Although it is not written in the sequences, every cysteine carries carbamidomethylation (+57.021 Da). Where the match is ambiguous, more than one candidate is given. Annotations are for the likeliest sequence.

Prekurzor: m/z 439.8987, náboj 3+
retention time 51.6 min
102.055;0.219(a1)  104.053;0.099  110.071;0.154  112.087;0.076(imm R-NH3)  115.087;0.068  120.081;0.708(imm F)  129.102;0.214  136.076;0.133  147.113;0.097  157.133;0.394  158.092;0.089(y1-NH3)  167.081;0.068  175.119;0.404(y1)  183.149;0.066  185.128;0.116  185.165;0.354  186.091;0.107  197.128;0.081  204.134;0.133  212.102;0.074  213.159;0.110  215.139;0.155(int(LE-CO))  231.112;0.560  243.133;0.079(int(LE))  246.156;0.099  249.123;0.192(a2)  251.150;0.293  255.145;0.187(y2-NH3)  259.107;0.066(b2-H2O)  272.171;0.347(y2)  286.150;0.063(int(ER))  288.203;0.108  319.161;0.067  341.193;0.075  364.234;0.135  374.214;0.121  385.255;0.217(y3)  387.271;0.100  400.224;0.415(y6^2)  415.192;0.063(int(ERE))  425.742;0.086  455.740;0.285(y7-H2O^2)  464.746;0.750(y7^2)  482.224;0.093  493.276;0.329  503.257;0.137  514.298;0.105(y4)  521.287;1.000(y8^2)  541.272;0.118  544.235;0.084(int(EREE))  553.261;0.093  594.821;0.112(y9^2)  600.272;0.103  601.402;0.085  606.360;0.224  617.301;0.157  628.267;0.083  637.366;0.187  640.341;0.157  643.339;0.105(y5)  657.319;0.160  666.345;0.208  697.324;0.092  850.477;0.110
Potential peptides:
1) EFLEREELPR [99%]
Modifications: none; Calculated monoisotopic mass: 1316.6725 Da; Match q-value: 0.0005; Precursor neutral mass: 1316.674 Da; Order not fixed by the main ion series: none
Apparently also in the isolation window: IHIELPNEQAR, charge 3, m/z 440.57; its peaks: 246.156 = y2, 251.150 = b2, 364.234 = b3, 374.214 = y3, 493.276 = b4, 503.257 = y4, 606.360 = b5, 617.301 = y5

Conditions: The sample was taken from Dicentrarchus labrax. The digest was prepared with trypsin. The instrument was Q Exactive.